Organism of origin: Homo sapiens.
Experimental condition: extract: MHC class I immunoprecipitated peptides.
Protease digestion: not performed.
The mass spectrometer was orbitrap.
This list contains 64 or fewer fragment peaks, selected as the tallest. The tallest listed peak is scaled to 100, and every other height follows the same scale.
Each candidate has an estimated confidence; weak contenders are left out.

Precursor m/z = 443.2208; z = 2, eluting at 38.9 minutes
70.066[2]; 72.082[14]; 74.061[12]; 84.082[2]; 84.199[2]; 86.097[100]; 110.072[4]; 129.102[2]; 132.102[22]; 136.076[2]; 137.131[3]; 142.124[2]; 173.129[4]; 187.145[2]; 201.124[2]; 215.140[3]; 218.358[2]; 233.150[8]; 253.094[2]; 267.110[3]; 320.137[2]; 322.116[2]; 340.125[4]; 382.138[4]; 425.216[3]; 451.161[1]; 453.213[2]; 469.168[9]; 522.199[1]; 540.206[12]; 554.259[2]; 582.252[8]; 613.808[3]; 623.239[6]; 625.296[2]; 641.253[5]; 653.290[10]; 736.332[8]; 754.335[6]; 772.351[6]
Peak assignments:
- y1 +L, 132.102
- y2 +T, 233.150
- y7, 772.351
- b2 +IS, 201.124
- b4 +DH, 453.213
- b5 +E, 582.252
- b6 +A, 653.290
- b7 +T, 754.335
- y2-H2O, 215.140
- b7-H2O, 736.332
- a2, 173.129
- a4, 425.216
- a5, 554.259
- a6, 625.296
- internal DH, 253.094
- internal HE, 267.110
- internal SDH-H2O, 322.116
- internal SDH, 340.125
- internal DHE, 382.138
- internal SDHE, 469.168
- Imm-T, 74.061
- Imm-L/I, 86.097
- Imm-H, 110.072
Leading candidate: ISDHEATL [about even]; or LSDHEATL [about even]
The I/L forms fit the peaks equally well.
Precursor neutral mass: 884.427 Da